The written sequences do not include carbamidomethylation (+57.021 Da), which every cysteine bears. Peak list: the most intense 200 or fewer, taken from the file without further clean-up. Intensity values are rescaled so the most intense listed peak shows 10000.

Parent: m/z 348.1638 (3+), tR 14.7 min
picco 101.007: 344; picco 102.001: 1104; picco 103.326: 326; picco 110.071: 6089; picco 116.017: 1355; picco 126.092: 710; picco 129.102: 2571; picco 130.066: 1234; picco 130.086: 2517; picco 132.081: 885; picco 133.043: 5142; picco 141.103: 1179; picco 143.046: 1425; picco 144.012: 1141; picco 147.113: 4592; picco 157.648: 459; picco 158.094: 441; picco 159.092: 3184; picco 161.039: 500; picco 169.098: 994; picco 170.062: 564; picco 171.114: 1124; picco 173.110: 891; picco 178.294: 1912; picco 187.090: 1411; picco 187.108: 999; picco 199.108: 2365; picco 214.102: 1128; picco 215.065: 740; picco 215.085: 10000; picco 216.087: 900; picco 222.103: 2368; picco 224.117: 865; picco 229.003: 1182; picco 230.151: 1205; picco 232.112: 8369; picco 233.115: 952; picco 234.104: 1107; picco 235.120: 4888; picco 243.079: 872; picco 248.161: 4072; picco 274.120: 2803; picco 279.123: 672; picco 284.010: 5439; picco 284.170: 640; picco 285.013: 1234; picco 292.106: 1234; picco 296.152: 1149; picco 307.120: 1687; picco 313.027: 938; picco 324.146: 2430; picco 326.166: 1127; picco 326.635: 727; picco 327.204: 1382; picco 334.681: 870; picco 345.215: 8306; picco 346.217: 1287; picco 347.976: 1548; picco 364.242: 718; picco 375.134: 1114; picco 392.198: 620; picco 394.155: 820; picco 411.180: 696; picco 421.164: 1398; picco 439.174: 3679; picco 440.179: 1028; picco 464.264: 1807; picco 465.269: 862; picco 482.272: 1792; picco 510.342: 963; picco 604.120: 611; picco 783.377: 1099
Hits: {"CVDWHPTK": "very strong"}
Monoisotopic mass: 1041.4702 Da
Precursor error: -0.6 ppm
Matched intensity: 57%
Bonds covered: 6 of 7
Protein match: pre-mRNA 3' end processing protein WDR33 (WDR33, Q9C0J8)
Location: 249-256
Taxon: Homo sapiens
Order not shown by the fragments: C1-V2
Assigned peaks: 110.071 immonium H, 129.102 y1-H2O, 130.086 y1-NH3, 133.043 a1, 147.113 y1, 159.092 immonium W, 171.114 int. PT-CO, 173.110 y3++, 199.108 int. PT, 230.151 y2-H2O, 232.112 a2, 233.115 a2 isotope, 235.120 int. HP, 248.161 y2, 296.152 int. WH-CO, 324.146 int. WH, 326.166 y5-NH3++, 327.204 y3-H2O, 334.681 y5++, 345.215 y3, 346.217 y3 isotope, 375.134 b3, 392.198 y6++, 439.174 int. DWH, 440.179 int. DWH isotope, 464.264 y4-H2O, 465.269 y4-H2O isotope, 482.272 y4, 783.377 y6

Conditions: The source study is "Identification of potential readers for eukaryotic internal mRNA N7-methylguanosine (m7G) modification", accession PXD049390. The sample was prepared from Homo sapiens. Conditions of this sample: strain: HepG2; material: cell lysate; extract: biotinylated RNA probe streptavidin pull-down; fraction: gel band 02. Peptides were produced with trypsin as the protease. Run on Orbitrap Fusion Lumos.